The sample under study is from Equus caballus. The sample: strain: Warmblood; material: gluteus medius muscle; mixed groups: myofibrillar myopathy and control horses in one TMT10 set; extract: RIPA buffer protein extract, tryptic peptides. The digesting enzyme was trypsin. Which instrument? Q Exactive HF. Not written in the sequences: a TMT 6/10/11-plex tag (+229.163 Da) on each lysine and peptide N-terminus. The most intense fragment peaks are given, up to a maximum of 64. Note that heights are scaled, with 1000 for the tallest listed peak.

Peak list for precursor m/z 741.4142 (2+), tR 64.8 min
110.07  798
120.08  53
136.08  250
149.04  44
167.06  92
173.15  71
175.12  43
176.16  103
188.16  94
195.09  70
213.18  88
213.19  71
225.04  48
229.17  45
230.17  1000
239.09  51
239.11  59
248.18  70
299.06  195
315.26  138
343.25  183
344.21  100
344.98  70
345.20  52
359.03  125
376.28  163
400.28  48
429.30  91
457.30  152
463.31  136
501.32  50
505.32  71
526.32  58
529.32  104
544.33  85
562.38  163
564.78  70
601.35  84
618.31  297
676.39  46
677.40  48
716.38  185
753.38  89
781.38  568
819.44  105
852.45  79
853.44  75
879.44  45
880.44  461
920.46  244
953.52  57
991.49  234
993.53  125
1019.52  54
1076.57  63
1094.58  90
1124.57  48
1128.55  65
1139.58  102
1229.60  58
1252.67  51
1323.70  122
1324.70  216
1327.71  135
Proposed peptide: LGEFEDVSK
Assignment confidence: 0.99
Molecular formula: C61[13C]8H110N12[15N]2O21; Calculated monoisotopic mass: 1480.8179 Da; Explained intensity: 29%; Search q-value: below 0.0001; From protein: Tubulin folding cofactor B (TBCB, A0A9L0S381); Location: 149-157; Taxon: Equus caballus; Observed mass: 1480.814 Da; Residues whose order the peaks leave open: none
Fragment ions:
F immonium 120.08
tag ion 230.17
a1 315.26
b1 343.25
y1 376.28
b2 400.28
y2 463.31
a3 501.32
b3 529.32
y3 562.38
b4 676.39
y4 677.40
b6 920.46
y6 953.52
b7 1019.52
y8 1139.58